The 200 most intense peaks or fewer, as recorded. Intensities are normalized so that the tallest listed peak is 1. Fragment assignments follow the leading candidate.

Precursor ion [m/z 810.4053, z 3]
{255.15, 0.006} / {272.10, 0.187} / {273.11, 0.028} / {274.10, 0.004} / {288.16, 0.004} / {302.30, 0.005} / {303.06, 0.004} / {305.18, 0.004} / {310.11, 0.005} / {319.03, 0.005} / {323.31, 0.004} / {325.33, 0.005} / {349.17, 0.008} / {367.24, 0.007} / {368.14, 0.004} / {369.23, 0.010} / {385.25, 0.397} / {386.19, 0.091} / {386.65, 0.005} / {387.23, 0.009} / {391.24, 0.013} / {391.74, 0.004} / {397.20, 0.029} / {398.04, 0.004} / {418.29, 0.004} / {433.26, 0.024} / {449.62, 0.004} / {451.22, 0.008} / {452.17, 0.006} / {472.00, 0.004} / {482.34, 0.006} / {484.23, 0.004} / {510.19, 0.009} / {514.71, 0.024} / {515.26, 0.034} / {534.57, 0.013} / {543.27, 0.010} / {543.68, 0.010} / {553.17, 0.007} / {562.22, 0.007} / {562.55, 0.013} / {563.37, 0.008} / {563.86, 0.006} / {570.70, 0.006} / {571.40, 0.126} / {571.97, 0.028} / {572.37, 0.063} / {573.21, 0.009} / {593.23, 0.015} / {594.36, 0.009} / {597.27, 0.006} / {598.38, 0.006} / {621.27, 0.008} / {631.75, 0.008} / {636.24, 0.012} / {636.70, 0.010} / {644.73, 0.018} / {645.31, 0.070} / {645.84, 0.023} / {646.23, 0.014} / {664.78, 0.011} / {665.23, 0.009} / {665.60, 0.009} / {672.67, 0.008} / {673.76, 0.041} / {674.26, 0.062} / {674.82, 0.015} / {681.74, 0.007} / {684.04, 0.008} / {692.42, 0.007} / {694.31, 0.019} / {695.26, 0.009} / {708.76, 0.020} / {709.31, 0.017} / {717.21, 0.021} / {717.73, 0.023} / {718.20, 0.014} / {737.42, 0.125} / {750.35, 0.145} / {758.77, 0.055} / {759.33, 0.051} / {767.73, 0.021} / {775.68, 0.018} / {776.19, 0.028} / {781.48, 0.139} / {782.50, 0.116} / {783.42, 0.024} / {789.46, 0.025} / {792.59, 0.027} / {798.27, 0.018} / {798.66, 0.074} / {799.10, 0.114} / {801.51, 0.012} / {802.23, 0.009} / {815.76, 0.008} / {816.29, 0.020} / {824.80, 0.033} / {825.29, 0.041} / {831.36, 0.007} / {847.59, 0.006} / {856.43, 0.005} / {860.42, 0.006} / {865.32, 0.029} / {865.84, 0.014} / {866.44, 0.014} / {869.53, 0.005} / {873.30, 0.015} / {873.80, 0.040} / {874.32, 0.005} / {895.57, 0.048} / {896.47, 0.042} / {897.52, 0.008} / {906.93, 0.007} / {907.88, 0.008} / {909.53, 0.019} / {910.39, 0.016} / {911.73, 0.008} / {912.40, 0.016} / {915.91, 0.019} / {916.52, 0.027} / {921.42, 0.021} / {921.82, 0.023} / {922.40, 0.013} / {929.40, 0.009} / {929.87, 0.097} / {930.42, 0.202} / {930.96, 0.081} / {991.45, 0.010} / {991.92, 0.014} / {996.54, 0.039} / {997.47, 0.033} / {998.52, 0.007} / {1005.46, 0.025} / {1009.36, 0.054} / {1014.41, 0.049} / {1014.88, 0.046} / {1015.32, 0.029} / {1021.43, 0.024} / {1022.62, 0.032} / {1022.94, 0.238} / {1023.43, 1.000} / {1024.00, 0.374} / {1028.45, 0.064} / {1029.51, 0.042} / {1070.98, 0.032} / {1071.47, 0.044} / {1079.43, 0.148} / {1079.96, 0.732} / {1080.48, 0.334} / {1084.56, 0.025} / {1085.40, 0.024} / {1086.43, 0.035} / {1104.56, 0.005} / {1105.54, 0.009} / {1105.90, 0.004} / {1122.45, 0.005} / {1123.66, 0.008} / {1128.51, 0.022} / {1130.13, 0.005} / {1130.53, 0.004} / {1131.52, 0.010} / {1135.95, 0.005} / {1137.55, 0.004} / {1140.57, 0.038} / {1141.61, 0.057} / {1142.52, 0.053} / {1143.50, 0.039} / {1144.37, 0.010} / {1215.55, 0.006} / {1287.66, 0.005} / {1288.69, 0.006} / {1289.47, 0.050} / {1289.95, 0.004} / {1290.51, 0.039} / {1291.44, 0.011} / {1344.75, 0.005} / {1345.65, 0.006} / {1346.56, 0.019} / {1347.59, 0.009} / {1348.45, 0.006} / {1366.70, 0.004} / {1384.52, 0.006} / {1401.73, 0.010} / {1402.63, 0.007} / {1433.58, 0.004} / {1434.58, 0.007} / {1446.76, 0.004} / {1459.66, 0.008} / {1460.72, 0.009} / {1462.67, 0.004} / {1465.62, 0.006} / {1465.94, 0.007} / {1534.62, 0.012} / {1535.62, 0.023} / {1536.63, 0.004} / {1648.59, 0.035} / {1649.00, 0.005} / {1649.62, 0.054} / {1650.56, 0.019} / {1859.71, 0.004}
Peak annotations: 272.10 is y2 | 385.25 is y3 | 571.40 is y4 | 781.48 is y6 | 895.57 is y7 | 996.54 is y8 | 1140.57 is y10 | 433.26 is b1 | 865.32 is b5 | 1028.45 is b6 | 1142.52 is b8 | 1289.47 is b9 | 645.31 is b9++ | 673.76 is b10++ | 1648.59 is b13 | 824.80 is b13++ | 930.42 is b15++ | 1023.43 is b16++ | 1079.96 is b17++ | 386.19 is y3 isotope | 1029.51 is b6 isotope | 1143.50 is b8 isotope
Top hit: [TMTpro]-QC[Carbamidomethyl]TGNYGGFGSTNPLWIPR
Confidence: secure, 99%
Competing matches: -
Chemical formula: C102[13C]7H162N28[15N]2O31S
Explained intensity: 44%
Bond coverage: 12 of 18
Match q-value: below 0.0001
Protein match: Lysozyme (KY5_5424c, A0A291QFQ6)
Species: Streptomyces formicae
Observed mass: 2428.194 Da
Residues whose order the peaks leave open: C2-N5, P14-L15, P18-R19

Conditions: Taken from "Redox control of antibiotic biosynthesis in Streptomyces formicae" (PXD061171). The sample derives from Streptomyces formicae. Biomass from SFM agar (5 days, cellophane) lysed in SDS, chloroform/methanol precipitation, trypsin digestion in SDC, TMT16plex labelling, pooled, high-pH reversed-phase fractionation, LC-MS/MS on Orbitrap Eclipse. The sample: material: whole-cell biomass; medium: SFM agar; time: 5 days growth. Digestion protease: trypsin. Recorded with CID fragmentation (instrument: Orbitrap Eclipse). Fragment m/z values are accurate only to about 0.5.